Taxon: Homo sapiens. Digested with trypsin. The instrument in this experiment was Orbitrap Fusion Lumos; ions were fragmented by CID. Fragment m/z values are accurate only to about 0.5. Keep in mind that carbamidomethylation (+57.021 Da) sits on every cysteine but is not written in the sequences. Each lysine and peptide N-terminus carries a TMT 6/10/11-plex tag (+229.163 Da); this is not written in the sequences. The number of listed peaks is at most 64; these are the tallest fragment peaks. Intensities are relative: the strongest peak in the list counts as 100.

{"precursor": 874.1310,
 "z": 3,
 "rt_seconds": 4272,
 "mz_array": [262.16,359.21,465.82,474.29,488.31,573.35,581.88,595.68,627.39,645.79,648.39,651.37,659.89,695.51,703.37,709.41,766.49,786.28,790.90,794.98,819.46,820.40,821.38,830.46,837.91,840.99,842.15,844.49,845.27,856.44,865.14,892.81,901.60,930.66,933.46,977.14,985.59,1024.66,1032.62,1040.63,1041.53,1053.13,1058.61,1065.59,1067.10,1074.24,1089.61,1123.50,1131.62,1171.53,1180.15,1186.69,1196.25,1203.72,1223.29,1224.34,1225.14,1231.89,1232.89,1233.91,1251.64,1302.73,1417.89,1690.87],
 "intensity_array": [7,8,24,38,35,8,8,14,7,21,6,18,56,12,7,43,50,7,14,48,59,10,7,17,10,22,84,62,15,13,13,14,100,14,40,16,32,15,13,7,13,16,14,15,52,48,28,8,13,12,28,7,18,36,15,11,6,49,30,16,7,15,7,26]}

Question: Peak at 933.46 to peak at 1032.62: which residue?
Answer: A gap of 99.16 fits valine (V), residue mass 99.07.

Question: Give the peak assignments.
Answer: 262.16 is y2 | 488.31 is y4 | 651.37 is y5 | 819.46 is y7 | 933.46 is y8 | 1032.62 is y9 | 1089.61 is y10 | 1203.72 is y11 | 1302.73 is y12 | 1690.87 is y15 | 1024.66 is y16++ | 1074.24 is y17++ | 1131.62 is y18++ | 359.21 is b1 | 474.29 is b2 | 573.35 is b3 | 930.66 is b4 | 465.82 is b4++ | 659.89 is b7++ | 1417.89 is b8 | 709.41 is b8++ | 766.49 is b9++ | 794.98 is b10++ | 844.49 is b11++ | 901.60 is b12++ | 985.59 is b14++ | 1067.10 is b15++ | 1180.15 is b17++ | 1186.69 is y11-NH3 | 892.81 is b12-H2O++ | 820.40 is y7 M+1

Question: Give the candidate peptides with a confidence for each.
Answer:
1) EDVKPYQVNGVNPAYPESR (99%)

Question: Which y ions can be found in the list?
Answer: y2, y4, y5, y7, y8, y9, y10, y11, y12, y15, y16, y17 and y18.

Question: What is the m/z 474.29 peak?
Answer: Peak at m/z 474.29, assigned b2: the first 2 residues (ED), charge 1+.

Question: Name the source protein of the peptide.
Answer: Protein C-ets-1 (ETS1, P14921), residues 135 to 153.

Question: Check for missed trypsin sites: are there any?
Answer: Missed cleavages: none.